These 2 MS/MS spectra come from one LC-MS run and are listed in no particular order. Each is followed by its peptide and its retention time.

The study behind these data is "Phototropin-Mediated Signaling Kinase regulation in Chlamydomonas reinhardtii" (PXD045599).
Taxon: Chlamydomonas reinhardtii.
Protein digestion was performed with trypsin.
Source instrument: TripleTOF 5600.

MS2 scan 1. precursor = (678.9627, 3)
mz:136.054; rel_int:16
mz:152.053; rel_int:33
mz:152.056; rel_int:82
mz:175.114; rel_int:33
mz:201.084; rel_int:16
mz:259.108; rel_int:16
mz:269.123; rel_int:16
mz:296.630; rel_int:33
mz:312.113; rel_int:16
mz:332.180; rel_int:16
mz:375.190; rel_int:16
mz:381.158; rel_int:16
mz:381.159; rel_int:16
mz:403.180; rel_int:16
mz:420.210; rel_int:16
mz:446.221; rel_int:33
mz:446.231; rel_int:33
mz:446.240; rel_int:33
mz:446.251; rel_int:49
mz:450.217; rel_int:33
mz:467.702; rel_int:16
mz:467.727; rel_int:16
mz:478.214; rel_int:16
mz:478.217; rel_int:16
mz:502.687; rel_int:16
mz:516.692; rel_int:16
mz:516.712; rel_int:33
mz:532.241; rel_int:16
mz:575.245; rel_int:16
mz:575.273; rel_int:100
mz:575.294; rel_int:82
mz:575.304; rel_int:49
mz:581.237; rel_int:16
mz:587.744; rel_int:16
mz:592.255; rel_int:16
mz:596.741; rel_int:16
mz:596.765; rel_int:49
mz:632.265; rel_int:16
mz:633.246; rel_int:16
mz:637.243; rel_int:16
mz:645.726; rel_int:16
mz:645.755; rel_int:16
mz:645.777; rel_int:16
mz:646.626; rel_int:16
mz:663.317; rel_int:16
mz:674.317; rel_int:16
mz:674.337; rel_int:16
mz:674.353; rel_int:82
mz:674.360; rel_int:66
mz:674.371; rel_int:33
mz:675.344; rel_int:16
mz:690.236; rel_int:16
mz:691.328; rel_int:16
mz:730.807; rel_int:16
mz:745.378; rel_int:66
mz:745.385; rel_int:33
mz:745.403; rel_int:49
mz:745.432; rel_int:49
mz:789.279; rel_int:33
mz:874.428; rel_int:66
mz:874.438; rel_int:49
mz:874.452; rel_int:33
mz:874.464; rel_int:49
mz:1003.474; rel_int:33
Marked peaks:
* 575.273 = y5
* 674.353 = y6
* 874.428 = y8
* 296.630 = b6-H3PO4++
* 446.240 = y4
* 745.385 = y7
* 1003.474 = y9
* 467.702 = b9-H3PO4++
* 478.214 = b4-H3PO4
* 516.692 = b9++
* 532.241 = b10-H3PO4++
* 592.255 = b6-H3PO4
* 596.741 = b11-H3PO4++
* 632.265 = b12-H3PO4++
* 690.236 = b6
* 691.328 = b7-H3PO4
* 730.807 = b13++
Top hit: DRS[Phospho]HGGVNEEEAVEAAER
Confidence: confident, 99%
Next best: -
RT (min): 48.4

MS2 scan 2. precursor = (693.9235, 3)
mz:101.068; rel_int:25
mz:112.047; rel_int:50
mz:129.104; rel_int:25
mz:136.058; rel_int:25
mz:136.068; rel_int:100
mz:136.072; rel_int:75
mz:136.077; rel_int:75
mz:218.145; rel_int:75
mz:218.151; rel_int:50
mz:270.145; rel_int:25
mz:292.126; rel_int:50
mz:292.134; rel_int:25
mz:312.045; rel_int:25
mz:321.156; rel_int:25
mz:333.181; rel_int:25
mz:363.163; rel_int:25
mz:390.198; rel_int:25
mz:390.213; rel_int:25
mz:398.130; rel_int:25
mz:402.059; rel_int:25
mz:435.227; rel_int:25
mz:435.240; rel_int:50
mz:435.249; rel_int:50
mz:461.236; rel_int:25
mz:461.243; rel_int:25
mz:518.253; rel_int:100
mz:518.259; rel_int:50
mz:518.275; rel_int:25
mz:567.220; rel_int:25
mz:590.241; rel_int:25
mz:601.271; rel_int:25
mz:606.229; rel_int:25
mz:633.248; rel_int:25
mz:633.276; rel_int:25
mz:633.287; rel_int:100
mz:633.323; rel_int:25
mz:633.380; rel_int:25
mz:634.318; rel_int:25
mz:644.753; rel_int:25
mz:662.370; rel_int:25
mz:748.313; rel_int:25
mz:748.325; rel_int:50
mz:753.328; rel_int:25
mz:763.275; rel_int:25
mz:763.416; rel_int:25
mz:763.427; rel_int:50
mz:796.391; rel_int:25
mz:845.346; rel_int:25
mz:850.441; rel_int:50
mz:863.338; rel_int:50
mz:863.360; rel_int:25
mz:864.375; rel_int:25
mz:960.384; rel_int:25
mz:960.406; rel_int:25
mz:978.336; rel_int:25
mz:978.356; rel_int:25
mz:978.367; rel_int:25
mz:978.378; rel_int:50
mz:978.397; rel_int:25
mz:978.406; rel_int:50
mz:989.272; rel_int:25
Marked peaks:
* 633.287 = y7
* 136.077 = immonium Y
* 218.151 = y2
* 292.126 = b3
* 518.259 = y6
* 863.338 = y9
* 129.104 = y1-H2O
* 333.181 = y3
* 363.163 = b4
* 390.198 = y4
* 461.236 = y5
* 748.313 = y8
* 978.367 = y10
* 989.272 = b10
Top hit: GAYADGDGS[Phospho]DLDDDDGAGDAK
Confidence: probable, 95%
Next best: -
RT (min): 46.5